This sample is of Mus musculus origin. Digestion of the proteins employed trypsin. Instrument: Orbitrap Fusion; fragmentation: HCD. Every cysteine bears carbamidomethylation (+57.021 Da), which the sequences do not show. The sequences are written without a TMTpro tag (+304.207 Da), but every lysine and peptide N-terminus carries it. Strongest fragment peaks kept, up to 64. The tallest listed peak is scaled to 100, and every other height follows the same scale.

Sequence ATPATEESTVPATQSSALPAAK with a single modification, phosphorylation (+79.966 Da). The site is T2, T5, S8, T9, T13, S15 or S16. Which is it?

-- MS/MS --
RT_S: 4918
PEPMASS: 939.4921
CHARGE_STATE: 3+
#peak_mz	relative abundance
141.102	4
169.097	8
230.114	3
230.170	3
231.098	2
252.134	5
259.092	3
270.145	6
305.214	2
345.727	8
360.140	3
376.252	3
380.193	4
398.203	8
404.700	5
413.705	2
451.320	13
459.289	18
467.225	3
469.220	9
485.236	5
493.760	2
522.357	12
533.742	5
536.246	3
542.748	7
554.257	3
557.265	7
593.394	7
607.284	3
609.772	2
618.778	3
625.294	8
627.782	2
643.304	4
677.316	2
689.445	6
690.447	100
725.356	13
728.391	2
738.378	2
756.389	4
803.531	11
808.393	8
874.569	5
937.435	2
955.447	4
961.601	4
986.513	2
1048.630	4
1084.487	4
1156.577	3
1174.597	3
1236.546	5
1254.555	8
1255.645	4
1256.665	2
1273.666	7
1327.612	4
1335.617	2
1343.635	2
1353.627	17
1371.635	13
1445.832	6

The peptide is AT(+79.97)PATEESTVPATQSSALPAAK, with the modification on T2. On the basis of b2 at 557.265 and b4 at 725.356, the site that fits is T2, not T5. Putting the modification on T2 matches b2 at 557.265, b4 at 725.356 and b7 at 1084.487; putting it on S8 does not. Modification at T2 explains b2 at 557.265, b4 at 725.356 and b7 at 1084.487; modification at T9 does not.

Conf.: 0.99
Peak labels:
451.320,y1 +K
522.357,y2 +A
593.394,y3 +A
690.447,y4 +P
345.727,y4++
803.531,y5 +L
874.569,y6 +A
961.601,y7 +S
1048.630,y8 +S
1445.832,y12
376.252,b1 +A
557.265,b2 +T(+79.97)
725.356,b4 +PA
955.447,b6 +TE
1084.487,b7 +E
1371.635,b10 +STV
459.289,b2-H3PO4
808.393,b5-H2O
937.435,b6-H2O
986.513,b7-H3PO4
1174.597,b9-H3PO4
1254.555,b9-H2O
1273.666,b10-H3PO4
1353.627,b10-H2O
1343.635,a10
141.102,internal PA-CO
169.097,internal PA
230.114,internal TQ
231.098,internal TE
252.134,internal PAT-H2O
259.092,internal EE
270.145,internal PAT
360.140,internal TEE
398.203,internal PATQ
485.236,internal PATQS
305.214,cleaved tag